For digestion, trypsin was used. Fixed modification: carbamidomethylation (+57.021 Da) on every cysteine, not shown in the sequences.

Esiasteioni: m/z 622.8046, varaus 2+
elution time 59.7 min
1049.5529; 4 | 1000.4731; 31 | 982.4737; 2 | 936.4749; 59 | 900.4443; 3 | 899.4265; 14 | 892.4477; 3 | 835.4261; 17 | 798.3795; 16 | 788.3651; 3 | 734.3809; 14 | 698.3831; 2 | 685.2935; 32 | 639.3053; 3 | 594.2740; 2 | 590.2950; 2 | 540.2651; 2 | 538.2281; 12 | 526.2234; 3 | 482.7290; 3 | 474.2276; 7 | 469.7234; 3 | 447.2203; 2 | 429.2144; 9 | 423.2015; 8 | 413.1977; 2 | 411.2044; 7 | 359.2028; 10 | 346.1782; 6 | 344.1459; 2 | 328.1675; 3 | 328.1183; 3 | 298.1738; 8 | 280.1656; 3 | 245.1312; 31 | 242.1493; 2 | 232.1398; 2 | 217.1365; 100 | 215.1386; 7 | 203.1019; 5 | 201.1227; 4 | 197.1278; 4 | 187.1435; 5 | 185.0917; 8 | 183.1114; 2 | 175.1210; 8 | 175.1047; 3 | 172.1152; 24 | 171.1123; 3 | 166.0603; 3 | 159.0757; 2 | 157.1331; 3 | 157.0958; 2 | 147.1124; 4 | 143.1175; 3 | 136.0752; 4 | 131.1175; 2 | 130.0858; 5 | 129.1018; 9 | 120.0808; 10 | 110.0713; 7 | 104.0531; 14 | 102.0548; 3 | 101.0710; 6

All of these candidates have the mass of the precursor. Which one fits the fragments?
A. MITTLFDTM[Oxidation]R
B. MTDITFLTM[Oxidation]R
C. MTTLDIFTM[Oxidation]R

Select A (MITTLFDTM[Oxidation]R).

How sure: 99%
Labelled peaks: 104.0531 [imm. M], 120.0808 [imm. F], 175.1047 [internal-TT-CO], 175.1210 [y1], 185.0917 [internal-TT-H2O], 187.1435 [internal-IT-CO], 197.1278 [internal-IT-H2O], 203.1019 [internal-TT], 215.1386 [internal-IT], 217.1365 [a2], 245.1312 [b2], 328.1675 [b3-H2O], 346.1782 [b3], 359.2028 [y3-CH4SO], 423.2015 [y3], 429.2144 [b4-H2O], 474.2276 [y4-CH4SO], 538.2281 [y4], 685.2935 [y5], 734.3809 [y6-CH4SO], 798.3795 [y6], 835.4261 [y7-CH4SO], 899.4265 [y7], 900.4443 [y7 13C], 936.4749 [y8-CH4SO], 1000.4731 [y8], 1049.5529 [y9-CH4SO]